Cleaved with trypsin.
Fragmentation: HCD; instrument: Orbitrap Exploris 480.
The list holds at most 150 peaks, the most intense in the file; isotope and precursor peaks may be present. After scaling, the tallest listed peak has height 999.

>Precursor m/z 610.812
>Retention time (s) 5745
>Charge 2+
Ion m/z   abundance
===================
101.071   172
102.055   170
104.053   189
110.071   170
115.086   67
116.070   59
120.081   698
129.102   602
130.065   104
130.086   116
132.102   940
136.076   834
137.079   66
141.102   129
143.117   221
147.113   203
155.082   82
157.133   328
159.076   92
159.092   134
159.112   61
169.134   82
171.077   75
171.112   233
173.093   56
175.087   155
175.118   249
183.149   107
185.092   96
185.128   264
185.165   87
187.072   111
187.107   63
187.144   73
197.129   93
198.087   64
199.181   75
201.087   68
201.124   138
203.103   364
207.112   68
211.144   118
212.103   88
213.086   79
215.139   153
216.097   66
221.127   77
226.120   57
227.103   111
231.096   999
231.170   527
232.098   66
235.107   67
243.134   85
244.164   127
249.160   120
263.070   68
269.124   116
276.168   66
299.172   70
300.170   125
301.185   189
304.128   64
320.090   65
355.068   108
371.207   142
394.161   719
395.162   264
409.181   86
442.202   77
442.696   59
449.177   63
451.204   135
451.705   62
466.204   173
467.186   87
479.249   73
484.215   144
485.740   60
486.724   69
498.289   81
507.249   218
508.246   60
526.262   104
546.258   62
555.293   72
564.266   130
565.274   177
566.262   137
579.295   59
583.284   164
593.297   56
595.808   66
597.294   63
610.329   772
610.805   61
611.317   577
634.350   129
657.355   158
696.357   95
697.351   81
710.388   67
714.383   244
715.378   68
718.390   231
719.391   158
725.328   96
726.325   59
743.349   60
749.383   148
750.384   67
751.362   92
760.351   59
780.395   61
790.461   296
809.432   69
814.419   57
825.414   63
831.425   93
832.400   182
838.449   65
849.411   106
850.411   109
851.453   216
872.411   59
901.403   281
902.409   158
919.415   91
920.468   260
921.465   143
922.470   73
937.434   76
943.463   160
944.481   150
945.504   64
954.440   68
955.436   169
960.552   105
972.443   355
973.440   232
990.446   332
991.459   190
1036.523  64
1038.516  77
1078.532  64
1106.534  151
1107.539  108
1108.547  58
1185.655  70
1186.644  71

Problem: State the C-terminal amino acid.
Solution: Leucine or isoleucine, i.e. L/I.

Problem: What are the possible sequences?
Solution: TEYIGPNGSAVI, almost certain, 99%

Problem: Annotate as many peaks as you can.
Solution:
231.096: b2
132.102: y1
136.076: Y immonium
394.161: b3
231.170: y2
203.103: a2
972.443: b10-H2O
990.446: b10
901.403: b9-H2O
395.162: b3 M+1
714.383: y8
973.440: b10-H2O M+1
507.249: b4
102.055: E immonium
902.409: b9-H2O M+1
657.355: y7
564.266: b5
269.124: int. GPN
526.262: int. PNGSAV
919.415: b9
697.351: y8-NH3
213.086: b2-H2O
479.249: a4
216.097: int. GSA
232.098: b2 M+1
137.079: Y immonium M+1
198.087: int. GSA-H2O
546.258: b5-H2O